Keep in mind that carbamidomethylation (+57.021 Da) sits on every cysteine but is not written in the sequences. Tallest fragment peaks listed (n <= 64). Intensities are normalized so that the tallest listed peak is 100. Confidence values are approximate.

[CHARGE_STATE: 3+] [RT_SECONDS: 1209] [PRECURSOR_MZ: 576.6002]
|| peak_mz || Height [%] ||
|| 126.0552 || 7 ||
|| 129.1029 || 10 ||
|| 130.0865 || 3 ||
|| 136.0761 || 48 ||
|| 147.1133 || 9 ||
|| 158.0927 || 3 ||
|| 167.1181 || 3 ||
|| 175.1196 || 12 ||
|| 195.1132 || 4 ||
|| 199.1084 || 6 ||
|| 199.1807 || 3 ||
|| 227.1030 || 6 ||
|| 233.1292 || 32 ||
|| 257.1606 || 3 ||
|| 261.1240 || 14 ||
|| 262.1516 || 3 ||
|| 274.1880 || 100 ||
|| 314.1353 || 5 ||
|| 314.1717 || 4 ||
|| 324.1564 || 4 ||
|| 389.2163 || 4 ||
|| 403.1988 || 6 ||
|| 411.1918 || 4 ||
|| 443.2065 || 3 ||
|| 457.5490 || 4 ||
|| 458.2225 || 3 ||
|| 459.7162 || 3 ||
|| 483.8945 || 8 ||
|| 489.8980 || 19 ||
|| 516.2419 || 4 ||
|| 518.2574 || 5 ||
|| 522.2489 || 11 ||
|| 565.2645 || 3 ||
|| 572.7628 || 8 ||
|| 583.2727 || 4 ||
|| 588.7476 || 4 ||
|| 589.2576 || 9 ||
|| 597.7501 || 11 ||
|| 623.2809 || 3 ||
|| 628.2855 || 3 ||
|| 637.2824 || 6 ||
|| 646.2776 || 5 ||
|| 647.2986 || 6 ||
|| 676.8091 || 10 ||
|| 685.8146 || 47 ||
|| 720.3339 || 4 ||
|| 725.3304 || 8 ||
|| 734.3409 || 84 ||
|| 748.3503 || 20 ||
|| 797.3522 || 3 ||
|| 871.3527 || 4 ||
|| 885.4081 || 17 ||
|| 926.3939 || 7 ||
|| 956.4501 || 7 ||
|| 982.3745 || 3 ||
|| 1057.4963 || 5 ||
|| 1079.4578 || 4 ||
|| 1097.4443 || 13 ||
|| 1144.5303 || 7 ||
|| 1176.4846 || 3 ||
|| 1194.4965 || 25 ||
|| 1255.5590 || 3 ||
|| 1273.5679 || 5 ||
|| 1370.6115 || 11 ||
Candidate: YPPPESTAHTEEDVR (99%)
Modifications: none
Elemental formula: C74H110N20O28
Error: -0.6 ppm
Matched intensity: 77%
Bond coverage: 14 of 14
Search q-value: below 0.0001
Protein: Fe2OG dioxygenase domain-containing protein (FUG_LOCUS244972, A0A2H3FV83)
Protein positions: 193-207
Protein's organism: Gibberella zeae
Order not fixed by the main ion series: none
Fragment annotation: 136.0761 (Imm-Y) | 158.0927 (y1-NH3) | 175.1196 (y1) | 195.1132 (y3++) | 199.1084 (PE-CO internal) | 227.1030 (PE internal) | 233.1292 (a2) | 257.1606 (y2-NH3) | 261.1240 (b2) | 274.1880 (y2) | 314.1353 (PES internal) | 324.1564 (y5++) | 389.2163 (y3) | 411.1918 (PPES internal) | 443.2065 (y7++) | 457.5490 (y12+++) | 489.8980 (y13+++) | 518.2574 (y4) | 522.2489 (y14+++) | 572.7628 (y10++) | 583.2727 (PPESTA internal) | 623.2809 (PESTAH internal) | 628.2855 (y11-H2O++) | 637.2824 (y11++) | 647.2986 (y5) | 676.8091 (y12-H2O++) | 685.8146 (y12++) | 725.3304 (y13-H2O++) | 734.3409 (y13++) | 748.3503 (y6) | 885.4081 (y7) | 956.4501 (y8) | 1057.4963 (y9) | 1144.5303 (y10) | 1255.5590 (y11-H2O) | 1273.5679 (y11) | 1370.6115 (y12)

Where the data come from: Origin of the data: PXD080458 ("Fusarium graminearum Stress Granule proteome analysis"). Sample origin: Fusarium graminearum. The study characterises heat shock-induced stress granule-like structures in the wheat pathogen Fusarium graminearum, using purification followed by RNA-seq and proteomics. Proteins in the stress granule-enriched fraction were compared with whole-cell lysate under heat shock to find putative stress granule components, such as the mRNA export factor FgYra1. The sample: extract: stress granule-enriched fraction. Digestion was done with trypsin. The measurements were made on Q Exactive.